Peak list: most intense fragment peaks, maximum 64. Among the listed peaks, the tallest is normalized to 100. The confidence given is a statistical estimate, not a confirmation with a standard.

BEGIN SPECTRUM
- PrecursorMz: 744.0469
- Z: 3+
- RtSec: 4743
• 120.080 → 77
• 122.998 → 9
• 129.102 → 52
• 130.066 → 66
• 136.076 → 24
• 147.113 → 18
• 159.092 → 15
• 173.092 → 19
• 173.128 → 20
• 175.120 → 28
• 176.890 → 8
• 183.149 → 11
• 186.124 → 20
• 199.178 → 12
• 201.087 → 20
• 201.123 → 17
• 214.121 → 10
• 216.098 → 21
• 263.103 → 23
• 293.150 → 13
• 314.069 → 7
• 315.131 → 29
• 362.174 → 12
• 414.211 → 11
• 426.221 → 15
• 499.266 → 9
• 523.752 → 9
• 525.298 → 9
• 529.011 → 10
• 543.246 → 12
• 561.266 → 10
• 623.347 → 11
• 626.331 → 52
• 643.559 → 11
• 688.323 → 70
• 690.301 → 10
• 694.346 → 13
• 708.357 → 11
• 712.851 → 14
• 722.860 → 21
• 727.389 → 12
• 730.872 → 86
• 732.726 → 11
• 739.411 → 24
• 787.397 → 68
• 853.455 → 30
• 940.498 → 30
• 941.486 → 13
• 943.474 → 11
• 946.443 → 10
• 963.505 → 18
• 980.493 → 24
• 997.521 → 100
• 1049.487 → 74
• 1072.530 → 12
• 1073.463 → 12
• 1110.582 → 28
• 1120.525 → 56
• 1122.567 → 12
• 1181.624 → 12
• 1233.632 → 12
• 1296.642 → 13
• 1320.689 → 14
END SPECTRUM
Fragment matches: y1 +R 175.120, y3 +NH 426.221, y4 +V 525.298, y5 +T 626.331, y6 +I 739.411, y7 +N 853.455, y8 +S 940.498, y9 +G 997.521, y9 2+ 499.266, y10 +L 1110.582, y11 +A 1181.624, y12 +D 1296.642, b6 688.323, b7 +V 787.397, b9 +FD 1049.487, b10 +A 1120.525, b11 +L 1233.632, y9-NH3 980.493, int. SI-CO 173.128, int. SI 201.123, int. FD 263.103, immonium F 120.080
Proposed sequence: RTDSIDVFDALGSNITVNHR
Estimated probability: 0.99
Modified residues: none | Elemental formula: C94H152N30O33 | Mass error: +2.3 ppm | Bond coverage: 13 of 19 | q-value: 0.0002 | Stretches of unproven order: R1-D6, N18-H19

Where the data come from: The peptides come from proteins digested with trypsin. Note that the instrument was Q Exactive HF.